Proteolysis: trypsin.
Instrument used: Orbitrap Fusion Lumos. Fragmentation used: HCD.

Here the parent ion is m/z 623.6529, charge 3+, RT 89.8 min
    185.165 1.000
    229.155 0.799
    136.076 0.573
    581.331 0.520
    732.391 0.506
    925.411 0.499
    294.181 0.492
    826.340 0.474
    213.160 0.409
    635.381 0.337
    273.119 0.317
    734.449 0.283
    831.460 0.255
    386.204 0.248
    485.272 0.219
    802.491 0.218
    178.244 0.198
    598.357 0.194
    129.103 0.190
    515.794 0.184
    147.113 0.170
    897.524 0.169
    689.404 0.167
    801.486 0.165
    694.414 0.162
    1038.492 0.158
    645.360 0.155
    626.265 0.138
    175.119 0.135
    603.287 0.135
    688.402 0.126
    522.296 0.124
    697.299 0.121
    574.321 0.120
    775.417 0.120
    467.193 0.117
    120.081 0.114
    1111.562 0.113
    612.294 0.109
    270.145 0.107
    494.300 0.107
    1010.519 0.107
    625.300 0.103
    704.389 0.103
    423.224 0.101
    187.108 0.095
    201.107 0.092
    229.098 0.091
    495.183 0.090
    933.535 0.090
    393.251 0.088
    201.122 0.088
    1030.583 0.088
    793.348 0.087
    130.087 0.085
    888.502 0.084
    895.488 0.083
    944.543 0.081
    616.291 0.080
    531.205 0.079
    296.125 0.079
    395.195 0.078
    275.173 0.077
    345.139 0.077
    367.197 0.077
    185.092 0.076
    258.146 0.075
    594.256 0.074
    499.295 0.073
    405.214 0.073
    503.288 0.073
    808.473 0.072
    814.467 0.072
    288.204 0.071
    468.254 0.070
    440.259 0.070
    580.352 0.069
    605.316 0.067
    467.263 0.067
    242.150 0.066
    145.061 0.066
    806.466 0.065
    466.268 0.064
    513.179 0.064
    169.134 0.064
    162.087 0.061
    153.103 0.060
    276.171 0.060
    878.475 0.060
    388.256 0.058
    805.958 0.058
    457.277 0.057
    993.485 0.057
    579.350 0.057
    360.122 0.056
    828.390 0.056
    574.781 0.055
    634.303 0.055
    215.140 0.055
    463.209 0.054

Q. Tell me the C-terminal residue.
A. Residue: lysine (K).

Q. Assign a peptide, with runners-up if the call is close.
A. MHEDIAEVLVSAADIQK - 0.99

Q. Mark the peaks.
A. y1-18 (129.10), y1-17 (130.09), y1 (147.11), y2-17 (258.15), y2 (275.17), int. SAAD (345.14), y3 (388.26), b8^2 (463.21), y4-18 (485.27), y4 (503.29), b4 (513.18), y5 (574.32), b5 (626.27), y6 (645.36), b6 (697.30), y7 (732.39), b7 (826.34), y8 (831.46), b8 (925.41), y9 (944.54), b9 (1038.49)
Probable second peptide in the scan: EGYYVLVEFK/2 at m/z 623.82, with y2 (294.18), y3 (423.22), y4 (522.30), y5 (635.38), y6 (734.45)